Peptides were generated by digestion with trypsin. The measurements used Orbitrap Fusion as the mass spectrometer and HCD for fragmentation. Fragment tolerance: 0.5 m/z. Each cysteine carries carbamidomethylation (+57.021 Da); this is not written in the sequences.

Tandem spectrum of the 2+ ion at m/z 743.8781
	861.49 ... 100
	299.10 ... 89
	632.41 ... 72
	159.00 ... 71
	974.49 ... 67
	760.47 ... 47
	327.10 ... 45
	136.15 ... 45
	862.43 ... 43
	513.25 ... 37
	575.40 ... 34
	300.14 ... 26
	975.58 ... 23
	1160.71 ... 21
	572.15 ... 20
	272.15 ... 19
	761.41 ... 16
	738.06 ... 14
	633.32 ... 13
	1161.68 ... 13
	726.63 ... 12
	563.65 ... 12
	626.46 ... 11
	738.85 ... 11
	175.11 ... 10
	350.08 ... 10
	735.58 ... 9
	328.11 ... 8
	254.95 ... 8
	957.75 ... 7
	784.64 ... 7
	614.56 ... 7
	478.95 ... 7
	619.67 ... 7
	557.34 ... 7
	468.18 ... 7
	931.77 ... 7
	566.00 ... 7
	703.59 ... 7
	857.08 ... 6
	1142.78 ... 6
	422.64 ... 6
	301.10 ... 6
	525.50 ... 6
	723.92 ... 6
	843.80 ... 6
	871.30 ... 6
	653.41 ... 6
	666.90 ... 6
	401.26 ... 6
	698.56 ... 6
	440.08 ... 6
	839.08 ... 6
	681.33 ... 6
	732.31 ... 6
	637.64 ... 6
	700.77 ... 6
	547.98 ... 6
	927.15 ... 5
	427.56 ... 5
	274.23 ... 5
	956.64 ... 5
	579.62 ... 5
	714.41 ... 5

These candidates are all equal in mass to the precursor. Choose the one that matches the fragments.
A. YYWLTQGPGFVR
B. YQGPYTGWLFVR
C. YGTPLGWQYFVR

Option A. A count of matched b and y ions gives 11 for A, 3 for B and 2 for C.

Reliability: 99%
Fragment assignments: {"imm(W)": 159.00, "y1": 175.11, "y2": 274.23, "a2": 299.10, "b2": 327.10, "b3": 513.25, "y5-18": 557.34, "y5": 575.40, "b4": 626.46, "y6": 632.41, "y6 M+1": 633.32, "y7": 760.47, "y7 M+1": 761.41, "y8": 861.49, "y8 M+1": 862.43, "y9-18": 956.64, "y9": 974.49, "y9 M+1": 975.58, "y10-18": 1142.78, "y10": 1160.71, "y10 M+1": 1161.68}